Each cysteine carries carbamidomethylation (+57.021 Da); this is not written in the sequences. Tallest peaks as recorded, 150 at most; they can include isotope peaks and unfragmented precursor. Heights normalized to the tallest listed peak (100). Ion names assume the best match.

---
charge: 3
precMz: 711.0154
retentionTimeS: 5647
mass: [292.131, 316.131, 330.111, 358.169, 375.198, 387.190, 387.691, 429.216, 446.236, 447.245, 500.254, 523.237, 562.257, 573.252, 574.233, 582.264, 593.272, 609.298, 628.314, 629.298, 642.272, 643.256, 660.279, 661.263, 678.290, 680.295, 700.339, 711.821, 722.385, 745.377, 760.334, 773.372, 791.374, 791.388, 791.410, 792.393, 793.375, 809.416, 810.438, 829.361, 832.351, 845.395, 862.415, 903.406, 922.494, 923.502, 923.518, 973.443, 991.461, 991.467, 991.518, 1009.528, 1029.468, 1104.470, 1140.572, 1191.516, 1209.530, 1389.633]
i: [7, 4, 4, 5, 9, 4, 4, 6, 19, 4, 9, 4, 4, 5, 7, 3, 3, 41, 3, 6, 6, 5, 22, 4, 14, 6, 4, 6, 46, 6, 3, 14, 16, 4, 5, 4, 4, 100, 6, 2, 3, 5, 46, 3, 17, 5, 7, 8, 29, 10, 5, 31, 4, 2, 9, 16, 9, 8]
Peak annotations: 292.131 -> b2, 316.131 -> int. PMS, 358.169 -> y3-17, 375.198 -> y3, 429.216 -> y4-17, 446.236 -> y4, 500.254 -> int. PMSIA, 573.252 -> b5-18, 574.233 -> b5-17, 609.298 -> y5, 629.298 -> int. PMSIAE, 660.279 -> b6-18, 661.263 -> b6-17, 678.290 -> b6, 722.385 -> y6, 773.372 -> b7-18, 791.374 -> b7, 791.410 -> y7-18, 792.393 -> y7-17, 809.416 -> y7, 845.395 -> b8-17, 862.415 -> b8, 922.494 -> y8, 923.502 -> y8 M+1, 973.443 -> b9-18, 991.461 -> b9, 991.518 -> y9-18, 1009.528 -> y9, 1104.470 -> b10-18, 1140.572 -> y10, 1191.516 -> b11-18, 1209.530 -> b11
Assignment: QYAPMSIAEMSLSLYAAER
Est. probability: 99%
Other contenders: none
Mods: none
Chemical formula: C93H147N23O30S2
Theoretical neutral mass: 2130.0126 Da
Precursor mass error: +5.5 ppm
Explained intensity: 81%
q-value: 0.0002
Observed mass: 2130.024 Da
Stretches of unproven order: Q1-Y2, A3-S6, A17-R19

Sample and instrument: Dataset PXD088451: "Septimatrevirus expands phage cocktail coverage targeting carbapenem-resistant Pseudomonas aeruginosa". Peptides were produced with trypsin as the protease. The instrument used was timsTOF HT.